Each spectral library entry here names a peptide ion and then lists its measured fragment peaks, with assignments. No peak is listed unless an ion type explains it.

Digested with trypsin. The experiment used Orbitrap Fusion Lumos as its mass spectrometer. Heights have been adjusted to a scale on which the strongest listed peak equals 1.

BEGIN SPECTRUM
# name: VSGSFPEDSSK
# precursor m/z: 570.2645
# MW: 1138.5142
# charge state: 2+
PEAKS
102.055|0.04 "imm. E",
120.081|0.07 "imm. F",
159.113|0.23 "a2",
187.107|0.22 "b2",
226.118|0.09 "b3-H2O",
232.093|0.04 "internal SGS",
274.118|0.03 "y5-H2O++",
313.150|0.06 "b4-H2O",
321.177|0.07 "y3",
331.161|0.05 "b4",
331.654|0.05 "y6++",
342.130|0.05 "internal PED",
379.160|0.03 "internal SGSF",
436.202|0.06 "y4",
460.218|0.03 "b5-H2O",
561.255|0.05 "p-H2O++",
644.285|0.06 "y6-H2O",
662.298|1.00 "y6",
809.366|0.28 "y7",
935.409|0.04 "y9-H2O",
953.419|0.75 "y9",
1022.444|0.08 "y10-H2O",
1040.451|0.71 "y10"
END SPECTRUM
P(correct): 0.99

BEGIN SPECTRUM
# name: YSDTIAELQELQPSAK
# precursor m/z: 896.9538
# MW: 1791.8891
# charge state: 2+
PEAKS
129.102|0.04 "y1-H2O",
136.076|0.31 "imm. Y",
147.112|0.06 "y1",
187.144|0.05 "internal TI-CO",
201.087|0.05 "internal AE",
215.139|0.05 "internal TI",
217.082|0.09 "internal DT",
218.150|0.08 "y2",
223.107|0.10 "a2",
242.150|0.07 "internal LQ",
251.102|0.13 "b2",
258.109|0.06 "internal QE",
286.103|0.14 "internal SDT-H2O",
304.113|0.12 "internal SDT",
305.181|0.10 "y3",
312.154|0.05 "internal DTI-H2O",
314.168|0.08 "internal IAE",
330.166|0.03 "internal DTI",
348.118|0.09 "b3-H2O",
353.182|0.07 "internal ELQ-H2O",
366.129|0.11 "b3",
371.192|0.18 "internal ELQ",
384.227|0.09 "y4-H2O",
402.234|1.00 "y4",
417.199|0.03 "internal SDTI",
439.181|0.03 "a4",
442.225|0.05 "y8-NH3++",
449.166|0.27 "b4-H2O",
467.177|0.18 "b4",
499.252|0.03 "internal QELQ",
500.236|0.05 "internal ELQE",
512.284|0.09 "y5-H2O",
513.268|0.20 "y5-NH3",
530.297|0.07 "y5",
552.265|0.09 "a5",
562.248|0.05 "b5-H2O",
580.259|0.03 "b5",
633.284|0.03 "b6-H2O",
643.377|0.11 "y6",
772.419|0.12 "y7",
883.452|0.09 "y8-NH3",
900.475|0.14 "y8",
1013.557|0.18 "y9",
1142.601|0.15 "y10",
1213.641|0.37 "y11",
1326.721|0.05 "y12"
END SPECTRUM
P(correct): 0.99

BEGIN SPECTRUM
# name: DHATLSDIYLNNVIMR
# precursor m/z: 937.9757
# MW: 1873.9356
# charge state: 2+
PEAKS
110.071|0.09 "imm. H",
175.119|0.10 "y1",
181.107|0.02 "internal HA-CO",
209.103|0.05 "internal HA",
225.098|0.14 "a2",
229.092|0.01 "internal NN",
235.082|0.07 "b2-H2O",
253.092|1.00 "b2",
289.134|0.01 "y2-NH3",
306.118|0.11 "b3-H2O",
306.158|0.03 "y2",
310.150|0.02 "internal HAT",
324.129|0.46 "b3",
328.162|0.02 "internal NNV",
407.166|0.28 "b4-H2O",
419.242|0.04 "y3",
425.177|0.20 "b4",
441.247|0.02 "internal LNNV",
510.267|0.02 "a5",
518.314|0.02 "y4",
520.248|0.11 "b5-H2O",
538.262|0.04 "b5",
607.285|0.02 "b6-H2O",
615.326|0.02 "y5-NH3",
625.293|0.03 "b6",
632.355|0.04 "y5",
722.310|0.02 "b7-H2O",
729.375|0.02 "y6-NH3",
740.319|0.09 "b7",
746.392|0.10 "y6",
853.402|0.05 "b8",
859.479|0.11 "y7",
929.453|0.02 "p-NH3++",
1016.464|0.02 "b9",
1022.542|0.30 "y8",
1135.628|0.34 "y9",
1250.652|0.23 "y10",
1337.686|0.54 "y11",
1450.768|0.24 "y12",
1533.816|0.02 "y13-H2O",
1534.806|0.02 "y13-H2O iso1",
1551.818|0.33 "y13",
1622.852|0.28 "y14"
END SPECTRUM
P(correct): 0.99